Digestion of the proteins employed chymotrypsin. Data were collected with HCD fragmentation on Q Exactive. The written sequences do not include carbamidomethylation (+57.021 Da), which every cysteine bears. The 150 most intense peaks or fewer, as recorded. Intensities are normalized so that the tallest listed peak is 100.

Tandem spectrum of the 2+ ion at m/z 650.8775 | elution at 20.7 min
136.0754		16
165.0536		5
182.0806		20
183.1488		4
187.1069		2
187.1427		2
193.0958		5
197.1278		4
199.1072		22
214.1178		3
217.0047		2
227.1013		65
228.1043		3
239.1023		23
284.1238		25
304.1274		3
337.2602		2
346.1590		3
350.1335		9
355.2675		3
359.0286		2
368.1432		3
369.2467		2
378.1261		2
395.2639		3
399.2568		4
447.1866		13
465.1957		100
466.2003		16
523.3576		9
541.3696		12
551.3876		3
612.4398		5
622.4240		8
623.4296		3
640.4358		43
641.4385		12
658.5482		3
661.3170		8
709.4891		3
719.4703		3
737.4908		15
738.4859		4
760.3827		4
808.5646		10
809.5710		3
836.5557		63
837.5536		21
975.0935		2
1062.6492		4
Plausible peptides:
1. KLLSVVPVPEGY (0.99)
Formula: C62H101N13O17 | Precursor mass error: -2.6 ppm | Bonds covered: 8 of 11 | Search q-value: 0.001 | Precursor neutral mass: 1299.740 Da | Order not fixed by the main ion series: K1-L3, S4-V5
Fragment ions: 182.0806 [y_1], 239.1023 [y_2], 368.1432 [y_3], 465.1957 [y_4], 661.3170 [y_6], 760.3827 [y_7], 355.2675 [b_3], 541.3696 [b_5], 640.4358 [b_6], 737.4908 [b_7], 369.2467 [b_7(2+)], 836.5557 [b_8], 1062.6492 [b_10], 350.1335 [y_3-18], 447.1866 [y_4-18], 337.2602 [b_3-18], 523.3576 [b_5-18], 622.4240 [b_6-18], 719.4703 [b_7-18], 612.4398 [a_6], 709.4891 [a_7], 808.5646 [a_8], 187.1069 [int(SV)], 197.1278 [int(VP)], 199.1072 [int(PE-28)], 227.1013 [int(PE)], 284.1238 [int(PEG)], 395.2639 [int(VVPV)], 399.2568 [int(LSVV)], 136.0754 [immonium Y], 228.1043 [int(PE) isotope], 466.2003 [y_4 isotope], 623.4296 [b_6-18 isotope], 641.4385 [b_6 isotope], 809.5710 [a_8 isotope], 837.5536 [b_8 isotope]